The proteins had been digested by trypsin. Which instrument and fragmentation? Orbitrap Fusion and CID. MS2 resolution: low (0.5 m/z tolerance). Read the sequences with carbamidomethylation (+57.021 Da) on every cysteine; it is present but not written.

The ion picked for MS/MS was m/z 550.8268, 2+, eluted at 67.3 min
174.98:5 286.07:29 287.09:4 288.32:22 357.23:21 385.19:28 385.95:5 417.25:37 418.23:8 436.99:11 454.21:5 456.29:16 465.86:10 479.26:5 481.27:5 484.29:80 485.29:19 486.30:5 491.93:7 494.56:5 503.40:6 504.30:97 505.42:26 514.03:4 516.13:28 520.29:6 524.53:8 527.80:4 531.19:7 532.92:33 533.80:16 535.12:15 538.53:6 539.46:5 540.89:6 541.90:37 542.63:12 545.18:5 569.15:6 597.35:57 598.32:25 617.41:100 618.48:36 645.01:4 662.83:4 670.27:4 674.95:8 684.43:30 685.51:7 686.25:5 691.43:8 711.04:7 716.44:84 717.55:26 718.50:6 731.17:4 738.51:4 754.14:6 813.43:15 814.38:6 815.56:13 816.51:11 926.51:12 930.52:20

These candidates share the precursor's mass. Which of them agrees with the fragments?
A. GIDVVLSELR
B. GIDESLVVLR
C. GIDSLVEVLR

(A)
Compare the matched b and y ions: 16 for A, 10 for B and 10 for C.

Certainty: confident, 99%
Fragment assignments: y1 = 174.98 | b3 = 286.07 | y2 = 288.32 | a4 = 357.23 | b4 = 385.19 | y3 = 417.25 | y3+i = 418.23 | a5 = 456.29 | y8²⁺ = 465.86 | b5 = 484.29 | b5+i = 485.29 | y4 = 504.30 | y4+i = 505.42 | parent-H2O²⁺ = 541.90 | b6 = 597.35 | b6+i = 598.32 | y5 = 617.41 | y5+i = 618.48 | b7 = 684.43 | b7+i = 685.51 | y6 = 716.44 | y6+i = 717.55 | b8 = 813.43 | b8+i = 814.38 | y7 = 815.56 | b9 = 926.51 | y8 = 930.52